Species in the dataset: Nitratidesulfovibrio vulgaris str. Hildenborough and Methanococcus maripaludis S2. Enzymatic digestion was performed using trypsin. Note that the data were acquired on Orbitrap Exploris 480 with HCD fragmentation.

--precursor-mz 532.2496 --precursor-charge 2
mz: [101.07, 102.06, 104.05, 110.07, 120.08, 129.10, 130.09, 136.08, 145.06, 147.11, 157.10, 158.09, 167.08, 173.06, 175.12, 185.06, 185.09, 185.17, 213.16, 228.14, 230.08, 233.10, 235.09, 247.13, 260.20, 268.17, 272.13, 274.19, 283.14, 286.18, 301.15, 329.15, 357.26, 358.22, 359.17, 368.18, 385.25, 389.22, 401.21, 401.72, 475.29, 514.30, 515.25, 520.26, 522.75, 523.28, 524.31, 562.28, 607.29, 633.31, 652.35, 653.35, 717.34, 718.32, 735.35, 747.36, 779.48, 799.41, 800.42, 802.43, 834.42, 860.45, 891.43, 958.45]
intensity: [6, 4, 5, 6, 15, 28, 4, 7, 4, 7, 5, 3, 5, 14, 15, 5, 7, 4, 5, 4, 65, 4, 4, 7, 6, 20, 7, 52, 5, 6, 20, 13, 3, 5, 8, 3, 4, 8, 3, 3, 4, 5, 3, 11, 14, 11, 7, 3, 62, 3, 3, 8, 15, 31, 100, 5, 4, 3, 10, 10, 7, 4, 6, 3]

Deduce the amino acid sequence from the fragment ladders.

The precursor's neutral mass is 1062.485 Da, given m/z 532.2496 and charge 2+.

The y series is read from the C-terminus and starts from water plus a proton (19.018):
y1 175.12: +156.10 = R
y2 274.19: +99.07 = V
y3 389.22: +115.03 = D
y4 520.26: +131.04 = M
y5 607.29: +87.03 = S
y6 735.35: +128.06 = Q
y7 834.42: +99.07 = V
y8 891.43: +57.01 = G
The last y ion falls 172.06 short of MH+, which corresponds to possibly D + G (order not shown)

The b ladder begins at 1.007 (a proton) and is read from the N-terminus:
b2 173.06: +172.05 = possibly D + G (order not shown)
b3 230.08: +57.02 = G
b4 329.15: +99.07 = V

What the steps support is [gap 172.05]GVQSMDVR; they leave the rest open.

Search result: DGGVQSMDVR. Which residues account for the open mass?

Gap 172.05 -> DG (172.048)
Calculated mass 1062.476 Da; observed 1062.485 Da.

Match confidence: 99%
Fragment annotation:
ion	m/z
Imm-Q	101.07
Imm-M	104.05
int(GV-CO)	129.10
a2	145.06
int(GV)	157.10
y1-NH3	158.09
b2	173.06
y1	175.12
int(VQ)	228.14
b3	230.08
y2	274.19
a4	301.15
b4	329.15
y6-H2O++	359.17
y6++	368.18
y3	389.22
y4	520.26
y5	607.29
y6-H2O	717.34
y6-NH3	718.32
y6	735.35
y7	834.42
y8	891.43